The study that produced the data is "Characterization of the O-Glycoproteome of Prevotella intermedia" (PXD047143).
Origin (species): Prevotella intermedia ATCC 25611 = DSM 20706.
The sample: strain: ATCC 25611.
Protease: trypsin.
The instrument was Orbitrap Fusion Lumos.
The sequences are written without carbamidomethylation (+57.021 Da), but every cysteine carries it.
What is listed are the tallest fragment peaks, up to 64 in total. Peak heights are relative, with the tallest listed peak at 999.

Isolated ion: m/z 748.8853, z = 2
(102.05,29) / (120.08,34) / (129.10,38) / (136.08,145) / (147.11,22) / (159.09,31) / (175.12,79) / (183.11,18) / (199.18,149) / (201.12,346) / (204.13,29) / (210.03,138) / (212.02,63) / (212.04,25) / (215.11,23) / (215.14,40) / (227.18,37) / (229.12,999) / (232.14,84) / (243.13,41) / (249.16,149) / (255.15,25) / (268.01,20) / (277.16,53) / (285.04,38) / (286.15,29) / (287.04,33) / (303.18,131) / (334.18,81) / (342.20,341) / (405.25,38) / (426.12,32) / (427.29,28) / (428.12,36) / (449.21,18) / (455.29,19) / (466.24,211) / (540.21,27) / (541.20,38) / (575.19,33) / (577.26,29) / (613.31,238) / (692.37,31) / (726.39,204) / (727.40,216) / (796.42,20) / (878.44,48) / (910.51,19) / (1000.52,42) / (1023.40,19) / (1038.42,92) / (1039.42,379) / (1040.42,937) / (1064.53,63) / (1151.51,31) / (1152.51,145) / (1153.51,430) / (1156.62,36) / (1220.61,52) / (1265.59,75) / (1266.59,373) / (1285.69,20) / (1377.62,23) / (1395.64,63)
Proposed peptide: YIGVWWEM[Oxidation]IVGK (highly likely, 90%)
Mods: oxidation on M8
Formula: C73H105N15O17S
Precursor mass error: +1.8 ppm
Matched intensity: 12%
Backbone bonds with an ion: 7 of 11
Precursor neutral mass: 1495.756 Da
Order not fixed by the main ion series: Y1-I2, E7-V10
Annotation: E immonium 102.05, y1-H2O+ 129.10, Y immonium 136.08, y1+ 147.11, W immonium 159.09, y2+ 204.13, a2+ 249.16, b2+ 277.16, b3+ 334.18, y6+ 692.37, y7+ 878.44, y8-CH4SO+ 1000.52, y8+ 1064.53, y10-CH4SO+ 1156.62, y10+ 1220.61